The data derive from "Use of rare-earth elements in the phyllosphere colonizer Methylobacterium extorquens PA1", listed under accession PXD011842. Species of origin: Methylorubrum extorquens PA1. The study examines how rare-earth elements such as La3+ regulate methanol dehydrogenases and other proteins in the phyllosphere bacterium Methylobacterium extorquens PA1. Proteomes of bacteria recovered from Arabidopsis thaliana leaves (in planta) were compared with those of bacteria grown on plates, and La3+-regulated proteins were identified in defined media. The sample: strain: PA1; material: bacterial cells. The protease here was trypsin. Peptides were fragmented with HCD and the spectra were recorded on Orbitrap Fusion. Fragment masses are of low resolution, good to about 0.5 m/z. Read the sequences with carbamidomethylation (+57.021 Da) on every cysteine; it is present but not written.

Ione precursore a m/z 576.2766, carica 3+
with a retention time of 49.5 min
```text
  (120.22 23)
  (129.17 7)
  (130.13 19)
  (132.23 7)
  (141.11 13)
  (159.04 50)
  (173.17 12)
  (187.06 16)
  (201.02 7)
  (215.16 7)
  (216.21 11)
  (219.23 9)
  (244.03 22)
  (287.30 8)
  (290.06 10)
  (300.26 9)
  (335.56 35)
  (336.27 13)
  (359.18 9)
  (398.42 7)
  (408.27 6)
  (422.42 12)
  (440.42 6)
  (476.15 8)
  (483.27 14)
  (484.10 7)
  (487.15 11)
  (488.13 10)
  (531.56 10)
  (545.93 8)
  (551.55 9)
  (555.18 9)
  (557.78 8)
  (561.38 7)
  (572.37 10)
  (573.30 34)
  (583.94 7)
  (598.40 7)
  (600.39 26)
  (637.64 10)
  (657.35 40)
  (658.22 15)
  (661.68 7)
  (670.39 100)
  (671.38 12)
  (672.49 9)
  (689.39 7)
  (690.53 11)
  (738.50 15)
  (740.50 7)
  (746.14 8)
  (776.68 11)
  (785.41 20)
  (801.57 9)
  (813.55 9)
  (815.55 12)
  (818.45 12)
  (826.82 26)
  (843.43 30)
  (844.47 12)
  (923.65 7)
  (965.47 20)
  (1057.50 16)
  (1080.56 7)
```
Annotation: [(290.06, "y2 +RD"), (476.15, "y4 +GE"), (573.30, "y5 +P"), (287.30, "y5^2+"), (670.39, "y6 +P"), (335.56, "y6^2+"), (785.41, "y7 +D"), (359.18, "b3 +RSD"), (487.15, "b5 +GA"), (600.39, "b6 +I"), (657.35, "b7 +G"), (843.43, "b8 +W"), (422.42, "b8^2+"), (1057.50, "b10 +VD"), (129.17, "a1"), (216.21, "a2"), (572.37, "a6"), (244.03, "b2 or b5^2+"), (555.18, "y5-H2O or y10-H2O^2+"), (159.04, "immonium W"), (658.22, "b7 isotope"), (671.38, "y6 isotope"), (844.47, "b8 isotope")]
Best match: RSDGAIGWVDPPGERD (firm)
Elemental formula: C73H111N23O26; Error: +0.5 ppm; Matched intensity: 54%; Bonds covered: 10 of 15; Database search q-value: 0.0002; Organism: Methylorubrum extorquens